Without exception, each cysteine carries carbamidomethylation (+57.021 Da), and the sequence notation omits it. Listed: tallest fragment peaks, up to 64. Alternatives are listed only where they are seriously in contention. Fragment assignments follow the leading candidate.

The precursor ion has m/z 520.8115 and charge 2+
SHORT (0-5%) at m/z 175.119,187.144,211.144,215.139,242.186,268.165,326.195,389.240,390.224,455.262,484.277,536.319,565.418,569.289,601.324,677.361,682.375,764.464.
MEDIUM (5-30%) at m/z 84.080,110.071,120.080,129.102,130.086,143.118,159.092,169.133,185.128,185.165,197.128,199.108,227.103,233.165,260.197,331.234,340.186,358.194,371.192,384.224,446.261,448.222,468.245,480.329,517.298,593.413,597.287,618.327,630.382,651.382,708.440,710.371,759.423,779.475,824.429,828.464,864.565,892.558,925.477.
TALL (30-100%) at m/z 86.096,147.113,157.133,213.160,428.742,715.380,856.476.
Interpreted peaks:
m/z 84.080: imm. K-NH3
m/z 86.096: imm. L/I
m/z 129.102: y1-H2O
m/z 130.086: y1-NH3
m/z 147.113: y1
m/z 185.165: a2
m/z 213.160: b2
m/z 268.165: internal PVA
m/z 326.195: y7-CH4SO++
m/z 358.194: y7++
m/z 384.224: y4-CH4SO
m/z 448.222: y4
m/z 455.262: y5-CH4SO
m/z 618.327: y6
m/z 651.382: y7-CH4SO
m/z 715.380: y7
m/z 764.464: y8-CH4SO
m/z 828.464: y8
Rank 1: LVIPVAPGM[+15.9949]K (secure, 99%)
Modifications: oxidation on M9
Formula: C48H85N11O12S
Theoretical neutral mass: 1039.6100 Da
Mass error: -1.5 ppm
Intensity explained: 39%
Bonds covered: 5 of 9
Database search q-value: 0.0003
Stretches of unproven order: L1-V2, V5-A6, P7-M9
Looks chimeric with: RLPILDAIK (2+), giving y2 260.197, y3 331.234, y4 446.261, b4 480.329, b5 593.413, b6 708.440, b7 779.475, b8 892.558

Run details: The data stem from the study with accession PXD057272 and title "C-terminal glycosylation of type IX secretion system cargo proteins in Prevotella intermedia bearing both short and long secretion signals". In terms of species, the sample is from Prevotella intermedia ATCC 25611 = DSM 20706. Recorded for this sample: strain: ATCC 25611; medium: brain-heart infusion and tryptic soy broth with hemin, vitamin K and cysteine; time: 24 h growth. Cleavage enzyme: trypsin. Source instrument: Orbitrap Fusion Lumos.